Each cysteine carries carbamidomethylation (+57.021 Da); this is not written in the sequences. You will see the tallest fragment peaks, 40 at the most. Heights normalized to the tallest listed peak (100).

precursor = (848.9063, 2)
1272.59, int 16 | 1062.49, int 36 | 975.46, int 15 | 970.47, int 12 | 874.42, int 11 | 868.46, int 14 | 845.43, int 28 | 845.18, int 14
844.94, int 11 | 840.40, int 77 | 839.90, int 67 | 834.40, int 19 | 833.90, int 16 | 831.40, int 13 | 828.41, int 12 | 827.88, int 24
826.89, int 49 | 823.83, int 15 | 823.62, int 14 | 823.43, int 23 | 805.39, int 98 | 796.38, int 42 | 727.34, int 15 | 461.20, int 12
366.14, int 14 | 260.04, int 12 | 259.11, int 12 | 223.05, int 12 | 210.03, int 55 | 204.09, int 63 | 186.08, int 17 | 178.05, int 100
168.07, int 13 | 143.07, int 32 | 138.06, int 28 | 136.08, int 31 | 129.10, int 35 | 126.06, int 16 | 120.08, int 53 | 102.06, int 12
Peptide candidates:
- (ac)-SFTTRSTFSTNYRS, fairly confident, 90%
Mods: acetylation on the N-terminus | Elemental formula: C73H109N21O26 | Calculated monoisotopic mass: 1695.7853 Da | Precursor mass error: +7.5 ppm | Explained intensity: 44% | Bond coverage: 6 of 13 | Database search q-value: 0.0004 | Protein: Keratin, type I cytoskeletal 18 (KRT18, P05783) | Species: Homo sapiens | Order not shown by the fragments: S1-R5, S9-N11, Y12-R13
Peak identities:
102.06: a1
120.08: imm. F
136.08: imm. Y
259.11: b2-H2O
461.20: b4-H2O
727.34: y6
796.38: b13++
805.39: b7-H2O
839.90: precursor-H2O++
840.40: precursor-NH3++
874.42: y7
970.47: b8
975.46: y8
1062.49: y9
1272.59: b11

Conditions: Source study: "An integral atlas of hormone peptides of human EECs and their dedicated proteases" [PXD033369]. Sample species: Homo sapiens. Sample conditions: genotype: wild type. No digest: the peptides were measured without adding a protease. Spectra were acquired on Orbitrap Exploris 480.